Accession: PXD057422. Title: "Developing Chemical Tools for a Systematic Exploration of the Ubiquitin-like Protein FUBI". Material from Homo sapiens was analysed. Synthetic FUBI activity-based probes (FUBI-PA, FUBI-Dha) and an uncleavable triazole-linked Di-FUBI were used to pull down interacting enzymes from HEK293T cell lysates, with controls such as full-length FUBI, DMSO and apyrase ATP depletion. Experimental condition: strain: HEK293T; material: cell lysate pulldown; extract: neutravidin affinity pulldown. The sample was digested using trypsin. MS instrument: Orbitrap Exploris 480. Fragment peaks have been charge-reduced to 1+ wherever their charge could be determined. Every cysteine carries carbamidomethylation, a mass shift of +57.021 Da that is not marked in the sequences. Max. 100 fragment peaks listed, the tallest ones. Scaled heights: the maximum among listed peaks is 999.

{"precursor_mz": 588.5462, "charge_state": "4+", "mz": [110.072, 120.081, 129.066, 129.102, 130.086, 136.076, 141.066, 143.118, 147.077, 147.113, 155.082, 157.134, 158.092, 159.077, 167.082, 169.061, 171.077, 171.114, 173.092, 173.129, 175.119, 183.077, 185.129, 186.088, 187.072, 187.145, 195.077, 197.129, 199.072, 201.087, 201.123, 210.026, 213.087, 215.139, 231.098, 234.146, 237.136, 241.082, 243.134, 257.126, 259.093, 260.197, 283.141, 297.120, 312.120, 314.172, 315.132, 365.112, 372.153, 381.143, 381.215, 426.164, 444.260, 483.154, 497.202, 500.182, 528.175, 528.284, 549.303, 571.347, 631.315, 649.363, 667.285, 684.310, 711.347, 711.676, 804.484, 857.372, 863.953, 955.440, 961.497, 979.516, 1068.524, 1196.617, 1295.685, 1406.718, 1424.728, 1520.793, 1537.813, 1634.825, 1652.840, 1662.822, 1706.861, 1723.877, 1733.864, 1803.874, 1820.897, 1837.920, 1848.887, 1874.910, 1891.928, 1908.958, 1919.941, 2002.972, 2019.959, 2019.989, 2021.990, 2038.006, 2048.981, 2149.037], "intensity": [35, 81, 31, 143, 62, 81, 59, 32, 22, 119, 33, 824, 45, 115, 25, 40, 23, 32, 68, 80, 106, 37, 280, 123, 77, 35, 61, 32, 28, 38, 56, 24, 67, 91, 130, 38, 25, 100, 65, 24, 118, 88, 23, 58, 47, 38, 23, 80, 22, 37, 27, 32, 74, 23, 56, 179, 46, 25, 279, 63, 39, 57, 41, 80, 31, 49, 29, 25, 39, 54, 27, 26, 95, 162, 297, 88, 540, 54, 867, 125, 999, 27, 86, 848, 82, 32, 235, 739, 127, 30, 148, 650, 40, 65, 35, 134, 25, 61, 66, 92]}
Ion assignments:
imm Y	136.076
a_2	157.134
y_1-17	158.092
int(AD-28)	159.077
int(EA-28)	173.092
y_1	175.119
int(EA-18)	183.077
b_2	185.129
int(AN)	186.088
int(AD)	187.072
int(EA)	201.087
int(LE-28)	215.139
int(EE-28)	231.098
int(EE-18)	241.082
int(LE)	243.134
int(ANA)	257.126
int(EE)	259.093
int(EAN-18)	297.120
b_3	314.172
int(EAN)	315.132
int(ANAD)	372.153
y_4-17	667.285
y_4	684.310
y_6	955.440
y_7	1068.524
y_8	1196.617
y_9	1295.685
y_10-18	1406.718
y_10	1424.728
y_11-17	1520.793
y_11	1537.813
y_12-18	1634.825
y_12	1652.840
y_13-17	1706.861
y_13	1723.877
y_14-17	1820.897
y_14	1837.920
y_15-17	1891.928
y_15	1908.958
y_16-18	2019.989
y_16	2038.006
b_17	2048.981
y_17-18	2149.037
Possible peptides:
1) ALEEANADLEVKIRDW[+31.9898]YQR, probability 85%
Formula: C102H159N29O35 | Precursor error: +0.2 ppm | Explained intensity: 75% | Bonds covered: 15 of 18 | Order not fixed by the main ion series: A1-L2, R14-D15, W16-Y17